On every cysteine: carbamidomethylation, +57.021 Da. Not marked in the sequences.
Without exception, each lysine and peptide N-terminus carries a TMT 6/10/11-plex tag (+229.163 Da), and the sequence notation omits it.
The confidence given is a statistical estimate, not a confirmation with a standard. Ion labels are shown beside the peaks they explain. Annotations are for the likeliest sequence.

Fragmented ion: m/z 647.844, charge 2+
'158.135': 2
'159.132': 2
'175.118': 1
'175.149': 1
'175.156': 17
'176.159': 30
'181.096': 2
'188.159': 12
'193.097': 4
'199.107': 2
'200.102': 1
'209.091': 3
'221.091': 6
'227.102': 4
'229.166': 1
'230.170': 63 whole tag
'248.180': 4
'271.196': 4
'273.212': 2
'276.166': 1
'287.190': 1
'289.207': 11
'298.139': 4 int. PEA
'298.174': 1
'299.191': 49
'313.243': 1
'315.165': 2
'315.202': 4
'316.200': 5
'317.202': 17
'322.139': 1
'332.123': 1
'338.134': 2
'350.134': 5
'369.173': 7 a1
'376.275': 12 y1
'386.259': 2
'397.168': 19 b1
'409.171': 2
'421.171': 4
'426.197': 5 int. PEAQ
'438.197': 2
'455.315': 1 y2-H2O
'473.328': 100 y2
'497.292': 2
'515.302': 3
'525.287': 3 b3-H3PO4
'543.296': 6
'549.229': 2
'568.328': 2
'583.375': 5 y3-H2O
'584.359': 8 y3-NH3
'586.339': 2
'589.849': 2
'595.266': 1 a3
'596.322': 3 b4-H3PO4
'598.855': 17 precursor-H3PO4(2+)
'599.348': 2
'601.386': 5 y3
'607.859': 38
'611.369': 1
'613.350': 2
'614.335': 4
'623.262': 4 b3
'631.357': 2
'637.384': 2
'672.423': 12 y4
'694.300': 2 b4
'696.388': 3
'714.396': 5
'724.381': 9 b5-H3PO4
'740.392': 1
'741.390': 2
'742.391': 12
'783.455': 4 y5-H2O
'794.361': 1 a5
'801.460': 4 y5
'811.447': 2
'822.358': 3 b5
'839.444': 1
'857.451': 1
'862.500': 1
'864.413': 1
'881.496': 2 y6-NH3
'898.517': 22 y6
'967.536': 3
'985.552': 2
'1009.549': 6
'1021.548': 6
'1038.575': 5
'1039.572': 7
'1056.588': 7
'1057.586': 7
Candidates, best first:
1. S[Phospho]PEAQPK (secure)
Formula: C48[13C]8H94N11[15N]2O19P | Theoretical neutral mass: 1293.6736 Da | Cleavages seen: 6 of 6 | Protein's organism: Homo sapiens | Residues whose order the peaks leave open: none

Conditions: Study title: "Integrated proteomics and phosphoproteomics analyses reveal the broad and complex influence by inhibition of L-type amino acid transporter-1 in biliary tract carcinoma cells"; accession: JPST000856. Sample origin: Homo sapiens. The sample: strain: KKU-213; material: biliary tract cancer cells; extract: IMAC phosphopeptide enrichment. Cleaved with trypsin. The spectra were recorded on Q Exactive.